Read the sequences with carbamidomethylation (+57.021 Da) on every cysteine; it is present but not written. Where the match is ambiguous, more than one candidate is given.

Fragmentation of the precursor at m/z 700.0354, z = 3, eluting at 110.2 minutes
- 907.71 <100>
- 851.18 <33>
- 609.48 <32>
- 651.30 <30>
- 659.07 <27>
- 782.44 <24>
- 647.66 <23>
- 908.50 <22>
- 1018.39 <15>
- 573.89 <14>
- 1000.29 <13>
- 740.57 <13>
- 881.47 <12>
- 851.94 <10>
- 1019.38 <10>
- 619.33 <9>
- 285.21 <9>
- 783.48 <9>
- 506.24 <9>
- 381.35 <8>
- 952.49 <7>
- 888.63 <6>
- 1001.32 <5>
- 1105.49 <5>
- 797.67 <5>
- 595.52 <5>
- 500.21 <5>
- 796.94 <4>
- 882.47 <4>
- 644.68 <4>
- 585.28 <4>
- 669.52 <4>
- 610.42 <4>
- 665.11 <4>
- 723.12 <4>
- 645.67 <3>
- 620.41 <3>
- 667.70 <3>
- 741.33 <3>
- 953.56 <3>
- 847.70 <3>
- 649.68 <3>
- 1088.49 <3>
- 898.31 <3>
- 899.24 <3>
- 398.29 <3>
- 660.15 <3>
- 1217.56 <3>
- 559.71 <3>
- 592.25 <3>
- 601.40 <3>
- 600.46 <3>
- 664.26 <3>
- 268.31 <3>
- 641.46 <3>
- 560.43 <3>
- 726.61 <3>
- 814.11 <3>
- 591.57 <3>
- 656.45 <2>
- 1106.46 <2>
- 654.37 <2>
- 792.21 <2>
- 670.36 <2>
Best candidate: FHLSRPFNFAVYLTTER (0.99)
Elemental formula: C99H144N26O25
Calculated mass: 2097.0796 Da
Mass error: +2.3 ppm
Share of listed intensity explained: 61%
Backbone bonds with an ion: 10 of 16
Neutral mass: 2097.084 Da
Order not shown by the fragments: S4-R5, P6-N8, T14-R17
Peaks accounted for: y_4 (506.24), y_5 (619.33), y_6 (782.44), y_7 (881.47), y_8 (952.49), y_14^2+ (851.18), y_15^2+ (907.71), y_16^3+ (651.30), b_2 (285.21), b_3 (398.29), b_5 (641.46), b_8^2+ (500.21), b_9^2+ (573.89), b_10 (1217.56), b_10^2+ (609.48), b_11^2+ (659.07), b_12^2+ (740.57), b_13^2+ (796.94), y_5 13C (620.41), y_6 13C (783.48), y_7 13C (882.47)

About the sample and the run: The biological source of the sample is Drosophila melanogaster. Conditions of this sample: material: whole larvae; genotype: act-Gal4, Gal80ts > UAS-Ihog-RFP; treatment: RFP-Trap pull-down of Ihog-RFP; time: 18 h transgene expression; extract: RFP-Trap immunoprecipitate. The peptides result from digestion with trypsin. The instrument in this experiment was LTQ Orbitrap Velos; ions were fragmented by CID. Low-resolution MS/MS; allow 0.5 m/z on fragment masses.